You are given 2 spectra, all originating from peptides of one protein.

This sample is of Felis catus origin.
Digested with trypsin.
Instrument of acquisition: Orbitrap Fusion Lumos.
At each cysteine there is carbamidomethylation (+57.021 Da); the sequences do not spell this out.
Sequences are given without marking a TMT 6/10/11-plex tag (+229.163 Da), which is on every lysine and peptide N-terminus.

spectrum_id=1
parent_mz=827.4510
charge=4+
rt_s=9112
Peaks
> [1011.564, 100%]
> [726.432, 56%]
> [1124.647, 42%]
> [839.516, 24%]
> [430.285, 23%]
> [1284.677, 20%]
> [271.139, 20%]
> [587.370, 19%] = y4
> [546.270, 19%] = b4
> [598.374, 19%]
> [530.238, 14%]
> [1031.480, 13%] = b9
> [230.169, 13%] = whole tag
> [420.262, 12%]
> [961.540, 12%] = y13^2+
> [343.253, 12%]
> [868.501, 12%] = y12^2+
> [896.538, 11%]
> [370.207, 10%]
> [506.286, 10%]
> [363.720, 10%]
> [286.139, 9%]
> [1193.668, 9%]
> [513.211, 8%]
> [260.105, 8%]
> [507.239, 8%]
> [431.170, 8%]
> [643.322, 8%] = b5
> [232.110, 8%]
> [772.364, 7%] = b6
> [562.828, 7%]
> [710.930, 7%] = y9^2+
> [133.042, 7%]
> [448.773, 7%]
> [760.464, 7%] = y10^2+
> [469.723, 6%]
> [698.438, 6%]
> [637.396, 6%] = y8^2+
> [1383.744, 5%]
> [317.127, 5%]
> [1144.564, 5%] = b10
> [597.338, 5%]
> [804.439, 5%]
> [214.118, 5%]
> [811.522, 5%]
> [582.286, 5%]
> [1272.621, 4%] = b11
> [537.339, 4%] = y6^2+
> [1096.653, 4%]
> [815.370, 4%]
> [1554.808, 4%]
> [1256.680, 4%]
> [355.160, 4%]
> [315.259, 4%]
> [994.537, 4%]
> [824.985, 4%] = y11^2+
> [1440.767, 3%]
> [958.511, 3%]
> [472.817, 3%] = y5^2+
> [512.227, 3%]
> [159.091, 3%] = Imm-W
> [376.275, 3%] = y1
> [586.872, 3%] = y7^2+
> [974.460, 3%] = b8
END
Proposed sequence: GGSDPETTGIQIWSEVFTVEKPGGK [confident]

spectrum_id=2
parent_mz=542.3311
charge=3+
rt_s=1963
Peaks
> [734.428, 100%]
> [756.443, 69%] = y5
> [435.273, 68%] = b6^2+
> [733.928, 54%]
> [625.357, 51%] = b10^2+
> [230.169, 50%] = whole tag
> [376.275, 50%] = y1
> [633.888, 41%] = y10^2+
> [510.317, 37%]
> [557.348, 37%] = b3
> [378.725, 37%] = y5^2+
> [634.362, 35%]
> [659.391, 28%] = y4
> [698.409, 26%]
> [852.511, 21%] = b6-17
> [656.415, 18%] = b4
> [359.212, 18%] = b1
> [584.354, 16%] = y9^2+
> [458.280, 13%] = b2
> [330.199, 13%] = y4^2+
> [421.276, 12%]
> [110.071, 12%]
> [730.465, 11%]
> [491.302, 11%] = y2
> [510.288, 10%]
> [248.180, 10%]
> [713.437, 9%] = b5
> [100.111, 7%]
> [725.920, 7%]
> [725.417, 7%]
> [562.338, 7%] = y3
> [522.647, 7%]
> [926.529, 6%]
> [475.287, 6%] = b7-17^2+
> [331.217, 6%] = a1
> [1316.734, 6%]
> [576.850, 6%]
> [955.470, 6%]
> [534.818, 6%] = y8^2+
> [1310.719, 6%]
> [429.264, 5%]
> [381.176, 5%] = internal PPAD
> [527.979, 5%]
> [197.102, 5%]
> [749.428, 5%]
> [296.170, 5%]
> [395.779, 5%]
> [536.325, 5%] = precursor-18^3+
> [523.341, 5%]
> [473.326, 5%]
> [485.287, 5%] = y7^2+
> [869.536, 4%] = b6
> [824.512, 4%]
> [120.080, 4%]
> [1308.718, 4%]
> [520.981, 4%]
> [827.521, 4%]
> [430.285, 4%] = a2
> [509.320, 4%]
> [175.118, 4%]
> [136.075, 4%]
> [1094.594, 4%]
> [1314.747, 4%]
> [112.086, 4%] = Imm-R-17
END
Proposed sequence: EVVVGRPPADK [confident]

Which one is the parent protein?
GB1/RHD3-type G domain-containing protein (ATL3, A0ABI8AGF4).

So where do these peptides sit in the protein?
GGSDPETTGIQIWSEVFTVEKPGGK (92-116), EVVVGRPPADK (510-520).

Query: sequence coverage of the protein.
36 of 523 residues (7%).